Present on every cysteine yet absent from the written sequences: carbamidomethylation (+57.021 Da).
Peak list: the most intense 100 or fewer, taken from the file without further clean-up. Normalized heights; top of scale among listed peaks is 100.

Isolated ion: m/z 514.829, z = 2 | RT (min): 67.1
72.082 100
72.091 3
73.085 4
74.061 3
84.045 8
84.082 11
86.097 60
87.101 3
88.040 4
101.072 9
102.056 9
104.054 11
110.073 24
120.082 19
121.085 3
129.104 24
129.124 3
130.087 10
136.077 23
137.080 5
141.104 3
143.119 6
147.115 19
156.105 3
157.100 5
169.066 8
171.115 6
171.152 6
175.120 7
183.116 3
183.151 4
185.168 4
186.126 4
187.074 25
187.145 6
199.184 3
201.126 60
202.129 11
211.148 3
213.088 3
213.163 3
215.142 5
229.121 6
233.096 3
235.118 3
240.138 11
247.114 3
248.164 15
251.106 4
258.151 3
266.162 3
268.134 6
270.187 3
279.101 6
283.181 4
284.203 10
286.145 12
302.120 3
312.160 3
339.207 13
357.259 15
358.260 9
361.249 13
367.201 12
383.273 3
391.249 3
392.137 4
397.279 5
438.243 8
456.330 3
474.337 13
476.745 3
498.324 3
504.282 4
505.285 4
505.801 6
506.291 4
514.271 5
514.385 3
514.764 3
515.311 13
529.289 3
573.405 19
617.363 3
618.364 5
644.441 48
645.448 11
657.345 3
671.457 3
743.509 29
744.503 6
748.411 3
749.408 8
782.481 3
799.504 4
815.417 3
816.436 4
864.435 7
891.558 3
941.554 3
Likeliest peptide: EGVVAVLLTK (99%)
Molecular formula: C47H85N11O14; Matched intensity: 56%; Cleavages seen: 8 of 9; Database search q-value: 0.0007; Protein: Fatty acid synthase (FASN, P49327); Residues: 226-235; Taxon: Homo sapiens; Specificity: one end was not made by the enzyme; Order taken from the database: E1-G2
Labelled peaks: 72.08 -> immonium V | 86.10 -> immonium L/I | 644.44 -> y6 | 743.51 -> y7 | 187.07 -> b2 | 129.10 -> y1-H2O | 147.12 -> y1 | 573.41 -> y5 | 248.16 -> y2 | 361.25 -> y3 | 474.34 -> y4 | 286.15 -> b3 | 367.20 -> b4-H2O | 645.45 -> y6 isotope | 84.08 -> immonium K-NH3 | 130.09 -> y1-NH3 | 284.20 -> internal AVL | 102.06 -> a1 | 84.05 -> immonium E-H2O | 438.24 -> b5-H2O | 169.07 -> b2-H2O | 187.15 -> internal LT-CO | 268.13 -> b3-H2O | 171.12 -> internal VA | 143.12 -> internal VA-CO | 157.10 -> internal GV | 215.14 -> internal LT | 185.17 -> internal VL-CO | 73.09 -> immonium V isotope | 270.19 -> internal VVA | 213.16 -> internal VL | 456.33 -> y4-H2O | 74.06 -> immonium T | 258.15 -> a3 | 383.27 -> internal VAVL | 87.10 -> immonium L/I isotope

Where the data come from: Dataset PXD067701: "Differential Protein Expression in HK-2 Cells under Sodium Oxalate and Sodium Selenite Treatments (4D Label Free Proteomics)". Sampled organism(s): Homo sapiens. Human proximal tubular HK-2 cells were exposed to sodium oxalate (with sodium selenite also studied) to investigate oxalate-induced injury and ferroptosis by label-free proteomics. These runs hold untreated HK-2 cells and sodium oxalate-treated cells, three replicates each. Sample details: strain: HK-2; material: cells; treatment: sodium oxalate. Protein digestion was performed with trypsin. These are HCD spectra acquired on Q Exactive.